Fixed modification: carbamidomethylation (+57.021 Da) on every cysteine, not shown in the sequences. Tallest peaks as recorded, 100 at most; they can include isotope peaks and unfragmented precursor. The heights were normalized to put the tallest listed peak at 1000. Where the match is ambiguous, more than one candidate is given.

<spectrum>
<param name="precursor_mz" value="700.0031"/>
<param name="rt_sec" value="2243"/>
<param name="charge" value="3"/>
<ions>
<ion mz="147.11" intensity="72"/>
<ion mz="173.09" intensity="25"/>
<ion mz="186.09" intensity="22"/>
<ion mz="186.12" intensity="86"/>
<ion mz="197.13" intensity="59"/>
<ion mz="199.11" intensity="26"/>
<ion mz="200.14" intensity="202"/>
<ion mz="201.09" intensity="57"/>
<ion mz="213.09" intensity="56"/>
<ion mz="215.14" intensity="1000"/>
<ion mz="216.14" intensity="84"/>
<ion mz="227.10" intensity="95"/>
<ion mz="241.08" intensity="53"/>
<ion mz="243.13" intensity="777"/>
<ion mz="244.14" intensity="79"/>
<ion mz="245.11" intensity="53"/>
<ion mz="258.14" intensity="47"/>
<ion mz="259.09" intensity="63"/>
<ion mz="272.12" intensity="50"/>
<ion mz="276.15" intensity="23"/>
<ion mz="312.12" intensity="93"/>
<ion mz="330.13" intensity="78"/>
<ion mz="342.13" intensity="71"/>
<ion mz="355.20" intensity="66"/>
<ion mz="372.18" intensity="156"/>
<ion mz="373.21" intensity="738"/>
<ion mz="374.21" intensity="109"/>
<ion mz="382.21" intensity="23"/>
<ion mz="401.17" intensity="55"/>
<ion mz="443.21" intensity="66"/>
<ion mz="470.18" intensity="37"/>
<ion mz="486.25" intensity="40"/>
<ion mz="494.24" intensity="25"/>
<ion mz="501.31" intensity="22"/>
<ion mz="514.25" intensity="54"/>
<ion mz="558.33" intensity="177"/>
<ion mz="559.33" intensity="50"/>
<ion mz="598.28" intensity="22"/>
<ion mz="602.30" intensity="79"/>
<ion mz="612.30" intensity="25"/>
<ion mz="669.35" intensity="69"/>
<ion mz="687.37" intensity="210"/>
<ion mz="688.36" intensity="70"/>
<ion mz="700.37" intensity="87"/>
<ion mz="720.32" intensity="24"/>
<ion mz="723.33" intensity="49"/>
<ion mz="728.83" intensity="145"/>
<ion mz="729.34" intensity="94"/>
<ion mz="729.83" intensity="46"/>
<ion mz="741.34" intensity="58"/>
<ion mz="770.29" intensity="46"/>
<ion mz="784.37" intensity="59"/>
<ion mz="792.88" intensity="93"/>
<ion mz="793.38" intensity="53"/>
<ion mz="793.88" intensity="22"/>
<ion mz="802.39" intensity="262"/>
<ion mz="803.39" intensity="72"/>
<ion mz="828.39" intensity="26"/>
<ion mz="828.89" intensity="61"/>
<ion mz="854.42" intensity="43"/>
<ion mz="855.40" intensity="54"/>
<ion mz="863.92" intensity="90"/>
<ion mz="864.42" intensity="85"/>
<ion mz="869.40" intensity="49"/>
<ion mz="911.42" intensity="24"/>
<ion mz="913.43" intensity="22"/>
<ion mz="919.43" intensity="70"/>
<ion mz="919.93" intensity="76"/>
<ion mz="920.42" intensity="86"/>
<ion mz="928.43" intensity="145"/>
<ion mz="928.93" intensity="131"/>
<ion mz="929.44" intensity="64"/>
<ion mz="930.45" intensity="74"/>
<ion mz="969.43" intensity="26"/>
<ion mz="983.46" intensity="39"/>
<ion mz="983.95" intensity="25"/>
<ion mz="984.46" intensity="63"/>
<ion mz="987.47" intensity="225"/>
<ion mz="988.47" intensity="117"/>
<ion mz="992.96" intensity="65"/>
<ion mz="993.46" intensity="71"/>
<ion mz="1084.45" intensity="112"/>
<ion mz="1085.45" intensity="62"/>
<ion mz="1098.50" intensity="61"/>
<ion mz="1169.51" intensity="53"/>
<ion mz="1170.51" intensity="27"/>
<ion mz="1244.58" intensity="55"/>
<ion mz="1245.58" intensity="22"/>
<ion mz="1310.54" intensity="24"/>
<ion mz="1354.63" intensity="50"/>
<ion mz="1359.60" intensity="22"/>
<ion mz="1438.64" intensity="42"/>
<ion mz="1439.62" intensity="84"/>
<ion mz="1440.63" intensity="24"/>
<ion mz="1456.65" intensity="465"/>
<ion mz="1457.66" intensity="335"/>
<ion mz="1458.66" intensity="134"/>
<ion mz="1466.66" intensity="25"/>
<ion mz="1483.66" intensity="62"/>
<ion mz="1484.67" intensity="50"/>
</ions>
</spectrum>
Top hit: LEEAAKPDEQGQDEGKPEK (0.99)
Formula: C87H140N24O36
Monoisotopic mass: 2096.9862 Da
Precursor error: +0.6 ppm
Backbone bonds with an ion: 18 of 18
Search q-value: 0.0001
From protein: Transcription elongation factor A like 3 (Tceal6, M0RBL8)
Protein positions: 48-66
Organism: Rattus norvegicus
Ion assignments: [(215.14, "a2"), (243.13, "b2"), (373.21, "y3"), (1456.65, "y13"), (1457.66, "y13 iso1"), (802.39, "y7"), (987.47, "y9"), (687.37, "y6"), (200.14, "int AK"), (558.33, "y5"), (372.18, "b3"), (928.43, "y17^2+"), (728.83, "y13^2+"), (1458.66, "y13 iso2"), (928.93, "y17^2+ iso1"), (988.47, "y9 iso1"), (374.21, "y3 iso1"), (227.10, "int PE"), (729.34, "y13^2+ iso1"), (312.12, "int EEA-H2O"), (792.88, "y14^2+"), (863.92, "y16^2+"), (186.12, "int GK"), (920.42, "y17-H2O^2+ iso2"), (864.42, "y16^2+ iso1"), (1439.62, "y13-NH3"), (216.14, "a2 iso1"), (244.14, "b2 iso1"), (330.13, "int EEA"), (919.93, "y17-H2O^2+ iso1"), (930.45, "y8"), (147.11, "y1"), (803.39, "y7 iso1"), (993.46, "y18^2+ iso1"), (342.13, "int PDE"), (919.43, "y17-H2O^2+"), (688.36, "y6 iso1"), (669.35, "y6-H2O"), (355.20, "y3-H2O"), (443.21, "b4"), (992.96, "y18^2+"), (929.44, "y17^2+ iso2"), (259.09, "int EE"), (1098.50, "y10-NH3"), (784.37, "y7-H2O"), (201.09, "int EA"), (213.09, "int PD"), (401.17, "int EEAA"), (1244.58, "y11"), (855.40, "y16-NH3^2+"), (514.25, "b5"), (241.08, "int EE-H2O"), (793.38, "y14^2+ iso1"), (272.12, "int EAA"), (559.33, "y5 iso1"), (258.14, "y2-H2O"), (854.42, "b8"), (1438.64, "y13-H2O"), (486.25, "a5"), (983.46, "b9"), (199.11, "int PE-CO"), (828.39, "y15^2+"), (173.09, "int EA-CO"), (494.24, "y9^2+"), (983.95, "y18-H2O^2+"), (1440.63, "y13-NH3 iso1"), (276.15, "y2"), (186.09, "int QG"), (501.31, "y4"), (913.43, "y8-NH3"), (1359.60, "y12"), (1245.58, "y11 iso1"), (793.88, "y14^2+ iso2")]

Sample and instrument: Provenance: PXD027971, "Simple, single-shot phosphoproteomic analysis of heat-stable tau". Species listed for the study: Macaca mulatta and Rattus norvegicus. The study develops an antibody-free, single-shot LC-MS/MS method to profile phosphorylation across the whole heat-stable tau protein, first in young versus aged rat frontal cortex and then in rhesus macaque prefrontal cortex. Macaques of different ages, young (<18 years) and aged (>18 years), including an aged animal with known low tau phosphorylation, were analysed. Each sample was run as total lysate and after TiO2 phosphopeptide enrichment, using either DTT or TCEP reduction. For digestion, trypsin was used. The mass spectrometer was Q Exactive.